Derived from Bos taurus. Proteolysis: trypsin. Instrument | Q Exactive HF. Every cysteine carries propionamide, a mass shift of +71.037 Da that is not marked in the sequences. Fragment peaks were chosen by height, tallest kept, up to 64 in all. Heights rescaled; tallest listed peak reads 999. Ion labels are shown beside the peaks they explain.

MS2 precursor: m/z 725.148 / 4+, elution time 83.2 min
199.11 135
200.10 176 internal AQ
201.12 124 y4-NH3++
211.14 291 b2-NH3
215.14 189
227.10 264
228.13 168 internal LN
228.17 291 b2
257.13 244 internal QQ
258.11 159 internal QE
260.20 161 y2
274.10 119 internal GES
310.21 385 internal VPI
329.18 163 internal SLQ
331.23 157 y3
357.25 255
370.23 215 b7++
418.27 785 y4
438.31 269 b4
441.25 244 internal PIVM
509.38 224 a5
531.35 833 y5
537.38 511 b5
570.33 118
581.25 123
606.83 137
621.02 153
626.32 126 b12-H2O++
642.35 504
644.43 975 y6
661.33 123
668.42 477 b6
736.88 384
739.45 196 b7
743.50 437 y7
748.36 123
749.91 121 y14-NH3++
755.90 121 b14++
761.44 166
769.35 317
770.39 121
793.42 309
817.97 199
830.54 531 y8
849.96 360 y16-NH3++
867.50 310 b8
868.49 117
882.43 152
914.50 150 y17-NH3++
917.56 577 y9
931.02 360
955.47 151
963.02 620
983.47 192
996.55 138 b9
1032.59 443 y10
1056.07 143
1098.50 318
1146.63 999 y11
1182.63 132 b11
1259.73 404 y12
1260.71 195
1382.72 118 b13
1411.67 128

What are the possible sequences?
KVPIVMAQEGESLQQLNDSSVIISALK [99%]

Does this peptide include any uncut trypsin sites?
1: after K1.

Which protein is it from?
Prostaglandin E synthase 2 (PTGES2, Q66LN0), residues 144 to 170.

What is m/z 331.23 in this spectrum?
mz=331.23; ion=y3; description=the last 3 residues (ALK), charge 1+

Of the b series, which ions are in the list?
b2, b4, b5, b6, b7, b8, b9, b11, b13 and b14.